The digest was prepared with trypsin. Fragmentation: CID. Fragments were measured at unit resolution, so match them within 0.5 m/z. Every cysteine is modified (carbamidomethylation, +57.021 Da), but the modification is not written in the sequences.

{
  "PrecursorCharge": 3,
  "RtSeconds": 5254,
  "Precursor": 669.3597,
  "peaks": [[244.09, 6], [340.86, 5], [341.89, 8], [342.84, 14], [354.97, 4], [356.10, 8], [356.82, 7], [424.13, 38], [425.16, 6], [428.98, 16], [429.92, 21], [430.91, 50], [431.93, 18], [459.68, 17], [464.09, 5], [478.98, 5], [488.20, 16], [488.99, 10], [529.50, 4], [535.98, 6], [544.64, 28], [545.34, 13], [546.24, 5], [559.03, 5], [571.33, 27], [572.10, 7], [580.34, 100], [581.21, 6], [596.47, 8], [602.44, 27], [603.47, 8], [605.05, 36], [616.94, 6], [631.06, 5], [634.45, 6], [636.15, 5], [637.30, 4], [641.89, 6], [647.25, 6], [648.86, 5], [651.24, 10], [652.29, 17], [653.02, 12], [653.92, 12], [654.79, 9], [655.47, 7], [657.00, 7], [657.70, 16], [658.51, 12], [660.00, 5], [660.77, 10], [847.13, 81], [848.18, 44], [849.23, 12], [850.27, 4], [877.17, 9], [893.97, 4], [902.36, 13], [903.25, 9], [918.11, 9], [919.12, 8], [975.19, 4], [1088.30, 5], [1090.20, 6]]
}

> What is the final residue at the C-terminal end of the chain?
Lysine, symbol K.

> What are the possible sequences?
TTLTAALTMALAPFGNSTPK
ID confidence: firm, 99%
Also possible: nothing close

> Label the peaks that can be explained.
580.34 [b(12)^2]; 847.13 [y(8)]; 848.18 [y(8) isotope]; 424.13 [y(8)^2]; 544.64 [b(11)^2]; 571.33 [b(12)-H2O^2]; 459.68 [y(9)^2]; 488.20 [b(10)^2 or b(5)]; 902.36 [y(18)^2]; 918.11 [y(9)]; 244.09 [y(2)]; 1088.30 [b(11)]; 559.03 [b(6)]; 975.19 [b(10)]